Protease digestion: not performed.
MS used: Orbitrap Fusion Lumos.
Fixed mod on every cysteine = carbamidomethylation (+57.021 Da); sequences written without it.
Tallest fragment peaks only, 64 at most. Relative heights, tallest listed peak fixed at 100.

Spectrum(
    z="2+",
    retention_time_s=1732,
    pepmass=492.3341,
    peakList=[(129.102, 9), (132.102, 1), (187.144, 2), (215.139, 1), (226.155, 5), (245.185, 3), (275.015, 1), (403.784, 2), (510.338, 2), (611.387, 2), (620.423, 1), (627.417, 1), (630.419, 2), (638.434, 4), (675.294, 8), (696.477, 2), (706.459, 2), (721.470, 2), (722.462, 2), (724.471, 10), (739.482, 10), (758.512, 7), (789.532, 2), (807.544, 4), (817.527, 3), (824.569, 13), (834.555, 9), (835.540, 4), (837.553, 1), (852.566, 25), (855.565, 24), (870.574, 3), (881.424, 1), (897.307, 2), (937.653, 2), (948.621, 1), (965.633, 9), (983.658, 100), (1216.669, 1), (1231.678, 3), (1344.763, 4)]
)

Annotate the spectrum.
{"132.102": "y1", "245.185": "y2", "630.419": "y6", "758.512": "y7", "855.565": "y8", "226.155": "b2", "638.434": "b6", "739.482": "b7", "852.566": "b8", "837.553": "y8-H2O", "620.423": "b6-H2O", "721.470": "b7-H2O", "722.462": "b7-NH3", "834.555": "b8-H2O", "835.540": "b8-NH3", "824.569": "a8", "983.658": "precursor", "510.338": "int. PKGKV", "611.387": "int. PKGKVT"}

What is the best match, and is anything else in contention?
1. KPKGKVTIL - 99%

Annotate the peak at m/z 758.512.
m/z 758.512 = y7; the last 7 residues (KGKVTIL), charge 1+.

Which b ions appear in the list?
b2, b6, b7 and b8.